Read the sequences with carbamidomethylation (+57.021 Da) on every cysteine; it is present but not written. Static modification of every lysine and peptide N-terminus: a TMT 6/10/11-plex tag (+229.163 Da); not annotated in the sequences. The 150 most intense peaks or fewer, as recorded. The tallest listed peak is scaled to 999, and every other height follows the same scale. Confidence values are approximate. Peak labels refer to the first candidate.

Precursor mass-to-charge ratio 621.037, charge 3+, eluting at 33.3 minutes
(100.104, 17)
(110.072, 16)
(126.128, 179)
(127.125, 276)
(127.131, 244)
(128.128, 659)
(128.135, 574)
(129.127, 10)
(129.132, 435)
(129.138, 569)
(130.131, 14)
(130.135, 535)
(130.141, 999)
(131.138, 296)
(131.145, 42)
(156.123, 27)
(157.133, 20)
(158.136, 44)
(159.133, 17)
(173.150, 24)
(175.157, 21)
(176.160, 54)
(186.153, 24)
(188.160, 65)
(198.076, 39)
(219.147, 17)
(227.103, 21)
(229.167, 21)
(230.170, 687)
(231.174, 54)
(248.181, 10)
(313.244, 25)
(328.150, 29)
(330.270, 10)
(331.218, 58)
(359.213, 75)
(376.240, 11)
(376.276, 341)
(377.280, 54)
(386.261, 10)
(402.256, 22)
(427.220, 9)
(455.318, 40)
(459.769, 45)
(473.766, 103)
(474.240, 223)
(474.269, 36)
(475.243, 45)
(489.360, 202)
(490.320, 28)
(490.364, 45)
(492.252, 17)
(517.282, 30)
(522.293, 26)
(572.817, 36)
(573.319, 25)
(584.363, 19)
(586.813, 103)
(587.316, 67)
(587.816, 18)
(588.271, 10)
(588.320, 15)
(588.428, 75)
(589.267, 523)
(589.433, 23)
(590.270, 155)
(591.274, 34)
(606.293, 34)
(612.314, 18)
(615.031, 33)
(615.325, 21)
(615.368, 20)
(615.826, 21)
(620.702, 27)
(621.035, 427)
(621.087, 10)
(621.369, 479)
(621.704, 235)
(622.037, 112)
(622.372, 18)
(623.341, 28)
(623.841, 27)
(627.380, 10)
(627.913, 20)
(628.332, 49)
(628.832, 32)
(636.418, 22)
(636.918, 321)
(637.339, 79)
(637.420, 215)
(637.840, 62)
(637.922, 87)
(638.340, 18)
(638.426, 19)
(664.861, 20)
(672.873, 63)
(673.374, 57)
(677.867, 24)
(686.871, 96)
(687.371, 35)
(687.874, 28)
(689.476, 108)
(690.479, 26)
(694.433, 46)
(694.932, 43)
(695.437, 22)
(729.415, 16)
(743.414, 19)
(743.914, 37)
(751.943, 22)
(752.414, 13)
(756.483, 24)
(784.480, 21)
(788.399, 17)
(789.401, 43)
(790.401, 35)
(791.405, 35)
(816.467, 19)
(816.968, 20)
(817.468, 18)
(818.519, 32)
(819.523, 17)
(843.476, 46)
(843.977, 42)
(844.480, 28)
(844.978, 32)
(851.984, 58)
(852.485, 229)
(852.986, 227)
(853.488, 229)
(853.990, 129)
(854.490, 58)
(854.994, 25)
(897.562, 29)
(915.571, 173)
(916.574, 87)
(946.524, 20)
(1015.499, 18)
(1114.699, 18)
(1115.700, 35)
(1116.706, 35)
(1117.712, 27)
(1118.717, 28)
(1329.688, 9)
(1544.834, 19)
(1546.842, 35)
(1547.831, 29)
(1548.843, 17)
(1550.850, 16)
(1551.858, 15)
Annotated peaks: 126.128 [reporter ion] | 127.125 [reporter ion] | 127.131 [reporter ion] | 128.128 [reporter ion] | 128.135 [reporter ion] | 129.127 [reporter ion] | 129.132 [reporter ion] | 129.138 [reporter ion] | 130.131 [reporter ion] | 130.135 [reporter ion] | 130.141 [reporter ion] | 131.138 [reporter ion] | 131.145 [reporter ion] | 227.103 [PE internal] | 230.170 [tag ion] | 231.174 [tag ion+i] | 328.150 [PET internal] | 331.218 [a1] | 359.213 [b1] | 376.276 [y1] | 377.280 [y1+i] | 427.220 [PETV internal] | 455.318 [KP internal] | 473.766 [b4^2] | 474.240 [b2] | 474.269 [b4^2+i] | 475.243 [b2+i] | 489.360 [y2] | 490.364 [y2+i] | 522.293 [b5^2] | 584.363 [KPE internal] | 586.813 [b6^2] | 587.316 [b6^2+i] | 587.816 [b6^2+2i] | 588.320 [DDK internal] | 588.428 [y3] | 589.267 [b3] | 589.433 [y3+i] | 590.270 [b3+i] | 591.274 [b3+2i] | 615.031 [precursor-H2O^3] | 615.368 [precursor-H2O^3+i] | 621.035 [precursor^3] | 621.369 [precursor^3+i] | 621.704 [precursor^3+2i] | 622.037 [precursor^3+3i] | 627.913 [y7-H2O^2] | 628.332 [b7-H2O^2] | 628.832 [b7-H2O^2+i] | 636.918 [y7^2] | 637.339 [b7^2] | 637.420 [y7^2+i] | 637.840 [b7^2+i] | 637.922 [y7^2+2i] | 638.340 [b7^2+2i] | 638.426 [y7^2+3i] | 677.867 [b8-H2O^2] | 686.871 [b8^2] | 687.371 [b8^2+i] | 687.874 [b8^2+2i] | 689.476 [y4] | 690.479 [y4+i] | 694.433 [y8^2] | 694.932 [y8^2+i] | 695.437 [y8^2+2i] | 743.414 [b9^2] | 751.943 [y9^2] | 818.519 [y5] | 819.523 [y5+i] | 897.562 [y6-H2O] | 915.571 [y6] | 916.574 [y6+i] | 946.524 [b4]
Putative peptide: EDDKPETVIK
Match confidence: confident
Modifications: only the fixed ones; Elemental formula: C74[13C]12H144N15[15N]3O26; Share of listed intensity explained: 80%; Species: Mus musculus; Measured neutral mass: 1860.089 Da

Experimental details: Source organism: Mus musculus. Recorded for this sample: strain: C57BL/6 background; material: tibialis anterior muscle; health: mixed: healthy and Duchenne muscular dystrophy models; time: 16 weeks of age; multiplexed genotypes: wild type, mdx, mdx52 (3 mice each); fraction: IEF fraction 36. Proteolysis was carried out with trypsin. The mass spectrometer used was Q Exactive, with HCD as the fragmentation method.